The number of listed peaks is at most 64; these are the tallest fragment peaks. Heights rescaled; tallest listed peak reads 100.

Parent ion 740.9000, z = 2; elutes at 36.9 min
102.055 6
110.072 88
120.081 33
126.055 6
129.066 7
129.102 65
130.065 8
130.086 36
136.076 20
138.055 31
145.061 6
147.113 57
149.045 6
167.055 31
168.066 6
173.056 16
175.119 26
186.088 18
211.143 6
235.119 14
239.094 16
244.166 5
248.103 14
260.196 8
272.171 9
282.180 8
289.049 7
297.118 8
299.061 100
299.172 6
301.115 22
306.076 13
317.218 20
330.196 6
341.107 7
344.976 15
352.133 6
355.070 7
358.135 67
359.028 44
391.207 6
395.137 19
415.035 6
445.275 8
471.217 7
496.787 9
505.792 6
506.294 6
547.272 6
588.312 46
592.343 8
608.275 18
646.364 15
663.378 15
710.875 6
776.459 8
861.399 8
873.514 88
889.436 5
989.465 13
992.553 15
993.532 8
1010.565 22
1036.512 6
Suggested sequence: [Carbamyl]-EQGIHPLAFQGLK (confident, 99%)
Precursor mass error: +1.4 ppm
Backbone bonds with an ion: 12 of 12
Protein's organism: Homo sapiens
Residues whose order the peaks leave open: none
Fragment matches:
102.055 → E immonium
110.072 → H immonium
120.081 → F immonium
129.102 → y1-H2O
130.086 → y1-NH3
145.061 → a1
147.113 → y1
173.056 → b1
186.088 → internal QG
211.143 → internal PL
235.119 → internal HP
260.196 → y2
282.180 → internal PLA
299.172 → internal QGI
301.115 → b2
317.218 → y3
341.107 → b3-NH3
358.135 → b3
445.275 → y4
471.217 → b4
505.792 → y9^2+
506.294 → y9^2+ isotope
592.343 → y5
608.275 → b5
646.364 → y6-NH3
663.378 → y6
776.459 → y7
873.514 → y8
889.436 → b8
993.532 → y9-NH3
1010.565 → y9
1036.512 → b9

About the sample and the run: The analysed material came from Homo sapiens. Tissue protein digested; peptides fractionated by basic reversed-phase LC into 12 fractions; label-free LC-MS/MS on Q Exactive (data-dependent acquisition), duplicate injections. The sample: material: lung tissue; clinical group: lung squamous cell carcinoma tumor; method: label-free LC-MS/MS, Q Exactive, basic reversed-phase fractionation; fraction: bRPLC fraction 11. The proteins underwent trypsin digestion. The data were collected using HCD fragmentation.